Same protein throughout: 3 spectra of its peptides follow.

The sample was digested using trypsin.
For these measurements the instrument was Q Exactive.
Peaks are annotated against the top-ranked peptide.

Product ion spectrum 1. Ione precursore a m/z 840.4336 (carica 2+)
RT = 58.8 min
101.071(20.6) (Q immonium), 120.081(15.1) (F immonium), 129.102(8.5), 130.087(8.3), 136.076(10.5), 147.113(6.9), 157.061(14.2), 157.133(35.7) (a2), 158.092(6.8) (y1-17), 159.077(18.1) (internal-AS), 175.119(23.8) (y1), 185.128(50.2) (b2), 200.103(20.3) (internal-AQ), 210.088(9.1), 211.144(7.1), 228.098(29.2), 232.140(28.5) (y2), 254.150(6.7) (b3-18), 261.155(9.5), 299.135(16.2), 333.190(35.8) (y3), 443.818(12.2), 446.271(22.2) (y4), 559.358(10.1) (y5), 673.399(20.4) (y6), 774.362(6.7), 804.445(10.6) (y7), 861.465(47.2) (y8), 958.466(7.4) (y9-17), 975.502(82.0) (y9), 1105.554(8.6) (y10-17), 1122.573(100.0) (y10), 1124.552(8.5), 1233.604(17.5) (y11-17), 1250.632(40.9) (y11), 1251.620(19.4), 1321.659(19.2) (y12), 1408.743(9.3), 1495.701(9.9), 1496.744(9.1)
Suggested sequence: IASSAQFNGMNLLTGR (very strong, 99%)

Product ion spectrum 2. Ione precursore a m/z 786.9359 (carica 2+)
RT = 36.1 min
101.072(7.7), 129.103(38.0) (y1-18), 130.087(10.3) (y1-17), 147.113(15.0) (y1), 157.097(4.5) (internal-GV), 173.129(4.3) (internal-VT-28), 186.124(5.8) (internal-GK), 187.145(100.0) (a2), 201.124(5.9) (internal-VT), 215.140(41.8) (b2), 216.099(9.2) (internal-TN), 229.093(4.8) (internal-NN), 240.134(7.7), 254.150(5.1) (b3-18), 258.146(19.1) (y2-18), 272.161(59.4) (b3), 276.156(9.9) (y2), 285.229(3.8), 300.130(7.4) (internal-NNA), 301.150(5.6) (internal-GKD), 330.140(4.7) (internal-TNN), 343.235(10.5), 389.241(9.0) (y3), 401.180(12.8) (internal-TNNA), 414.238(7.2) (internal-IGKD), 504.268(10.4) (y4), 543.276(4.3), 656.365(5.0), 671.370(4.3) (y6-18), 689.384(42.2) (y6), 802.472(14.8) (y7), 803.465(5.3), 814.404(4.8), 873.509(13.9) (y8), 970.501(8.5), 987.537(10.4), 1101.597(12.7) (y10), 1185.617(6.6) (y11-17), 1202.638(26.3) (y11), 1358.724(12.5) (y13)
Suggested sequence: TLGVTNNAIGKDIEK (very strong, 99%)

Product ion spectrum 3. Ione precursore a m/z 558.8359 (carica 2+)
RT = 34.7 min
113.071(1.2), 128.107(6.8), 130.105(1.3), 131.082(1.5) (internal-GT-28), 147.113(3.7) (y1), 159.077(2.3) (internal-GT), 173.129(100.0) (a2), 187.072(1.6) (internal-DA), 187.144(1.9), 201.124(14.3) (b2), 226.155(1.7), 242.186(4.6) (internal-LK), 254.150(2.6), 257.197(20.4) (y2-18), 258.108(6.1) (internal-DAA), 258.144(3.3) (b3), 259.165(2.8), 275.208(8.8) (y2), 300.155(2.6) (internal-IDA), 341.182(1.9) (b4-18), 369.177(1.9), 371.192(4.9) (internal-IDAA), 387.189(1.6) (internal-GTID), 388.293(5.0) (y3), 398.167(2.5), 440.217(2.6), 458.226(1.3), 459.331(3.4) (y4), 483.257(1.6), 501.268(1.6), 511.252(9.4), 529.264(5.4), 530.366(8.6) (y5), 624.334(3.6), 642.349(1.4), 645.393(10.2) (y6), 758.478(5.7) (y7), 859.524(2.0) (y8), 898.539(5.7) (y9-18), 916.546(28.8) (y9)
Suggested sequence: SIGTIDAALKK (very strong, 99%)

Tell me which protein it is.
Flagellin (flaB, A0A0B7GSK7, Treponema phagedenis).

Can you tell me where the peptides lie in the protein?
TLGVTNNAIGKDIEK (15-29), IASSAQFNGMNLLTGR (124-139), SIGTIDAALKK (199-209).

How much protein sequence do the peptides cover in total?
15% of the sequence (42 out of 286 residues).